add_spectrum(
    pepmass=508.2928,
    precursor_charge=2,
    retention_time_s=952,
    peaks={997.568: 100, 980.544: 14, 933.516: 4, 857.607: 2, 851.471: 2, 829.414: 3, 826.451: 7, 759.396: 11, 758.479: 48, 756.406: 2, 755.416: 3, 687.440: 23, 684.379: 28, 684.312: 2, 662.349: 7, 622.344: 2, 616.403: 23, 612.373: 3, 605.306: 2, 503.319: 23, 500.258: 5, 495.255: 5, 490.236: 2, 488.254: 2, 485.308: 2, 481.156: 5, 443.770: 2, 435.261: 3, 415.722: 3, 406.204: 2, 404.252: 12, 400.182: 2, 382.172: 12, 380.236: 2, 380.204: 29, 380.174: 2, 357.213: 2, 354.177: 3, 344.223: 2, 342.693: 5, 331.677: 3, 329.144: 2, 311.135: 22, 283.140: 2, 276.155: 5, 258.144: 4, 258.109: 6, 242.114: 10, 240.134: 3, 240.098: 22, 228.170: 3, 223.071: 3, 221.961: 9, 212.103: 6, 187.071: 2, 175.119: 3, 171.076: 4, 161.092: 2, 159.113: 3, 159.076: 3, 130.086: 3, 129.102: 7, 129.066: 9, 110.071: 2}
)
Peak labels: 276.155 [y(2) +EK], 404.252 [y(3) +K], 503.319 [y(4) +V], 616.403 [y(5) +I], 687.440 [y(6) +A], 344.223 [y(6)(2+)], 758.479 [y(7) +A], 443.770 [y(8)(2+) +Q], 258.109 [b(2) +EQ], 329.144 [b(3) +A], 400.182 [b(4) +A], 129.102 [y(1)-18], 130.086 [y(1)-17], 258.144 [y(2)-18], 485.308 [y(4)-18], 435.261 [y(8)-17(2+)], 240.098 [b(2)-18], 311.135 [b(3)-18], 382.172 [b(4)-18], 495.255 [b(5)-18], 851.471 [b(8)-18], 228.170 [internal VK], 357.213 [internal VKE]
Proposed sequence: EQAAIVKEK [firm]
Modified residues: none | Monoisotopic mass: 1014.5710 Da | Precursor mass error: +0.1 ppm | Explained intensity: 43% | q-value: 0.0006 | Organism: Homo sapiens | Precursor neutral mass: 1014.571 Da | Stretches of unproven order: E8-K9

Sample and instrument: The sample originates from Homo sapiens. Sample details: material: primary tumor tissue (colon); clinical group: colorectal adenocarcinoma; extract: HLA class I peptides (W6/32 immunoprecipitation). The peptides were measured without protease digestion. Instrument of acquisition: Orbitrap Ascend.